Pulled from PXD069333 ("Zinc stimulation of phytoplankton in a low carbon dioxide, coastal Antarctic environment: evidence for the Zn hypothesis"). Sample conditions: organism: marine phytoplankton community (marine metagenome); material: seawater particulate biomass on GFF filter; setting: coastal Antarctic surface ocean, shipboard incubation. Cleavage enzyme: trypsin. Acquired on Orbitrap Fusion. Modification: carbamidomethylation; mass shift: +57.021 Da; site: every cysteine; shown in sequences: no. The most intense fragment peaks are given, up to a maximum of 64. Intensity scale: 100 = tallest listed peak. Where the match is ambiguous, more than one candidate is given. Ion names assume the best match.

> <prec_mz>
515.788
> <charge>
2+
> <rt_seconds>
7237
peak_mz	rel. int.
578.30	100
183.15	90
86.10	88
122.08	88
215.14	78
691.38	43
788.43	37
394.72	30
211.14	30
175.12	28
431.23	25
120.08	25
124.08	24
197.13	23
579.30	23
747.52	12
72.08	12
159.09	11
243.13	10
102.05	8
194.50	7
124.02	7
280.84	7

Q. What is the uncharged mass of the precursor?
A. That works out to 1029.561 Da: (m/z − 1.00728) × 2.

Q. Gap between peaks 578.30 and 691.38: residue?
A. The match is leucine or isoleucine (L/I): gap 113.08, residue mass 113.08.

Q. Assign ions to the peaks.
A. y1 +R at 175.12, y4 +ANA at 431.23, y5 +F at 578.30, y6 +L at 691.38, y7 +P at 788.43, y7^2+ at 394.72, b2 +EL at 243.13, a1 at 102.05, a2 at 215.14, internal-LP-CO at 183.15, internal-LP at 211.14, Imm-L/I at 86.10, Imm-F at 120.08

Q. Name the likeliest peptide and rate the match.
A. ELPLFANAR (confidence 99%)

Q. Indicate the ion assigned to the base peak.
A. m/z: 578.30 | Ion: y5 | Description: the last 5 residues (FANAR), charge 1+

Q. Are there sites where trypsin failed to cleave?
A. No, none.

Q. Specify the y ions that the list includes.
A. y1, y4, y5, y6 and y7.

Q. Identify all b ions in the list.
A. b2.